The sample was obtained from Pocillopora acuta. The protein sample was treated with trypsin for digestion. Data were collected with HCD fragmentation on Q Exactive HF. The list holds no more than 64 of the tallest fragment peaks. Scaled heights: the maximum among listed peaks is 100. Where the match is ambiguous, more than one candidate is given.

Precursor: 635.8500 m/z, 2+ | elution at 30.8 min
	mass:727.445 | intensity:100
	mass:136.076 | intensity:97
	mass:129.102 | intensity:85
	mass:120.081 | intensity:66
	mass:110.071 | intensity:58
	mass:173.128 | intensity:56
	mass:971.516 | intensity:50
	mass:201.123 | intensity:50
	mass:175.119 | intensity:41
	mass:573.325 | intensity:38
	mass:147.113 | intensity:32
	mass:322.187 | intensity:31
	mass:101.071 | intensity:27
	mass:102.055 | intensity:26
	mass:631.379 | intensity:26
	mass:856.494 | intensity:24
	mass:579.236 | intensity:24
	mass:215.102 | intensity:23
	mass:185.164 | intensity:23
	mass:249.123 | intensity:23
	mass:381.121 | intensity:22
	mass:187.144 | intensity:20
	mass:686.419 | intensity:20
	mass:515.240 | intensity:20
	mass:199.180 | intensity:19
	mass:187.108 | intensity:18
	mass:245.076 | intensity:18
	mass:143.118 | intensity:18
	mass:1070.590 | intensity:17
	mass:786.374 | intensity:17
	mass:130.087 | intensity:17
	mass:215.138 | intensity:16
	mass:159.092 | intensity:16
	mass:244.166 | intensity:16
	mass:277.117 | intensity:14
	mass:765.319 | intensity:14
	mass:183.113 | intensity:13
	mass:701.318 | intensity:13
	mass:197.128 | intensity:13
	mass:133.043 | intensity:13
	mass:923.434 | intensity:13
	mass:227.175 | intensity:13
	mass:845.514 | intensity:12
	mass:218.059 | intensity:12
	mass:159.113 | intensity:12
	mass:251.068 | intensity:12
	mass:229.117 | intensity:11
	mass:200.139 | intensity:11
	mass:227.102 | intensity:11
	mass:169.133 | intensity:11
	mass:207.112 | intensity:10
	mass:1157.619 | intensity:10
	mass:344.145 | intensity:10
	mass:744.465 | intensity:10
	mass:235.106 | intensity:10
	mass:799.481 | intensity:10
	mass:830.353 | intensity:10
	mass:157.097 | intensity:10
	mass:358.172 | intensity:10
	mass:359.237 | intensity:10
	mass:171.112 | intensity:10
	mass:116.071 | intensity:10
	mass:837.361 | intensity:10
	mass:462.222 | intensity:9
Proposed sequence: LSVDEPTGIALR
Confidence: 90%
PTMs: none; Monoisotopic mass: 1269.6929 Da; Mass error: -5.8 ppm; Bond coverage: 7 of 11; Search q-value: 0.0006
Peak assignments: y(7) at 727.445, a(2) at 173.128, y(9) at 971.516, b(2) at 201.123, y(1) at 175.119, Imm-E at 102.055, y(8) at 856.494, y(10) at 1070.590, b(2)-H2O at 183.113, y(11) at 1157.619, internal VDE at 344.145, y(3) at 359.237